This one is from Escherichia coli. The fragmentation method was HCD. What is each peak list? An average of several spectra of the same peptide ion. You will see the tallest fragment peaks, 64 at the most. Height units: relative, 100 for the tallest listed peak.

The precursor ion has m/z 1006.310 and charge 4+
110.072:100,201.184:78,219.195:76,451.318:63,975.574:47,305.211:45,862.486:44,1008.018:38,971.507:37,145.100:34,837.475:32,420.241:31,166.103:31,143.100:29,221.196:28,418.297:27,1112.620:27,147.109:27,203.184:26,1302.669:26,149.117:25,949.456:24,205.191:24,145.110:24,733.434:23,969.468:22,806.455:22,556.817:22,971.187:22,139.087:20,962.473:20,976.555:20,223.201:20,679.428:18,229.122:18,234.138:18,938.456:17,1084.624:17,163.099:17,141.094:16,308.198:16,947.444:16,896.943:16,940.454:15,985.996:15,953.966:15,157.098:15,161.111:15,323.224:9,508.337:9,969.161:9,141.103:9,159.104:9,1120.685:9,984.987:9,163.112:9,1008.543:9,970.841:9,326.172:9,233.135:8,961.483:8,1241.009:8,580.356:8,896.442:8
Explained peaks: 110.07 = Imm-H, 305.21 = cleaved tag, 308.20 = int. PPI, 418.30 = b1, 451.32 = y1, 556.82 = b7²⁺, 580.36 = y2, 679.43 = y3, 733.43 = b4, 862.49 = b5, 975.57 = b6, 1084.62 = a7, 1112.62 = b7
Match: (+304.21)-LTVDELHPPIPGYEC(+57.02)PPNHK(+304.21)LVEVVEK(+304.21) - probable
Modified residues: an iTRAQ 8-plex tag on the N-terminus, carbamidomethylation on C15, an iTRAQ 8-plex tag on K20 and an iTRAQ 8-plex tag on K27; Intensity explained: 30%; Order taken from the database: T2-D4, P8-V24